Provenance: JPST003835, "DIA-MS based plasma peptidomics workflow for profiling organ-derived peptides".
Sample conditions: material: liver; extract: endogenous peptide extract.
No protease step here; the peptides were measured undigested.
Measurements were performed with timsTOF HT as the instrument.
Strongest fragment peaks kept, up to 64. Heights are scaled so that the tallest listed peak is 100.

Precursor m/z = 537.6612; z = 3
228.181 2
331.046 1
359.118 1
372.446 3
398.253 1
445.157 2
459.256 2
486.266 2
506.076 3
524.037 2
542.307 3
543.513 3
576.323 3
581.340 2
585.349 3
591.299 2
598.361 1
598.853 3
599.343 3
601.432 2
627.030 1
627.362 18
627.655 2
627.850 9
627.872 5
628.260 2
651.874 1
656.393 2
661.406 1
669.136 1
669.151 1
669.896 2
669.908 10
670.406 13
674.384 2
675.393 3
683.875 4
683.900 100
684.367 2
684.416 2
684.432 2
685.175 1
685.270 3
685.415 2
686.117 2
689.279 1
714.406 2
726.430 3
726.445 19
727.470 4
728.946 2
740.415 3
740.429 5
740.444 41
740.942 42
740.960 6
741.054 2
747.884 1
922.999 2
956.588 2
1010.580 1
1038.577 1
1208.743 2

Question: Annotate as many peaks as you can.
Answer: 956.588 y_10; 627.872 y_14++; 684.416 y_15++; 598.361 b_6; 542.307 b_12++; 598.853 b_13++; 627.362 b_14++; 683.900 b_15++; 740.444 b_16++; 398.253 y_8-NH3++; 581.340 b_6-NH3; 675.393 b_15-NH3++; 740.942 b_16++ 13C

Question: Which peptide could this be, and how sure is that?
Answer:
1) SRLGALGGSRAGLGLLL	0.99

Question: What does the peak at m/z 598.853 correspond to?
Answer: The peak at m/z 598.853 belongs to b_13++, i.e. the first 13 residues (SRLGALGGSRAGL), charge 2+.

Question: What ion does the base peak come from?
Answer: That's b_15++ at m/z 683.900, in other words the first 15 residues (SRLGALGGSRAGLGL), charge 2+.

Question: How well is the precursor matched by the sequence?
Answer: Against the calculated m/z of 537.6615, the error is -0.6 ppm.

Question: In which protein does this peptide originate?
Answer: Regulator of microtubule dynamics protein 3 (Rmdn3, Q3UJU9), residues 2 to 18.